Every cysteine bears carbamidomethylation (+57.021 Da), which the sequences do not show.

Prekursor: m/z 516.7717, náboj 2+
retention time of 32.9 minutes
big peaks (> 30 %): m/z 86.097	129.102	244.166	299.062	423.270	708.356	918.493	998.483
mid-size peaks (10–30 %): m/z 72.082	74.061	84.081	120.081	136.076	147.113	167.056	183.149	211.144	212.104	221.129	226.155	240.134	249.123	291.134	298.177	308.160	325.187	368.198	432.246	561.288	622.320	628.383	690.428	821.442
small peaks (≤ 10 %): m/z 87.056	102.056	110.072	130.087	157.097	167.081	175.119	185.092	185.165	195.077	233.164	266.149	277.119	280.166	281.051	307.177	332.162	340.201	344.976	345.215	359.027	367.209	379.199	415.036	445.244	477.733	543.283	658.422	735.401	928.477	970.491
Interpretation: NPLFESTPK (confidence 99%)
Theoretical neutral mass: 1031.5288 Da
Mass error: +0.1 ppm
Bond coverage: 8 of 8
Measured neutral mass: 1031.529 Da
Stretches of unproven order: none
Peak labels:
74.061	imm. T
84.081	imm. K-NH3
86.097	imm. L/I
87.056	a1
102.056	imm. E
120.081	imm. F
129.102	y1-H2O
130.087	y1-NH3
147.113	y1
183.149	int PL-CO
195.077	b2-NH3
211.144	int PL
212.104	b2
226.155	y2-H2O
244.166	y2
249.123	int FE-CO
277.119	int FE
307.177	b3-H2O
308.160	b3-NH3
325.187	b3
345.215	y3
432.246	y4
543.283	y5-H2O
561.288	y5
708.356	y6
821.442	y7
918.493	y8

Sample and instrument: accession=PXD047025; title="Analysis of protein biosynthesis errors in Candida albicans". The sample is from Candida albicans. Experimental condition: strain: T0; genotype: wild type; material: cells; medium: YPD; time: exponential phase (OD 1.0-1.5). Digestion: trypsin. Data acquired on Q Exactive.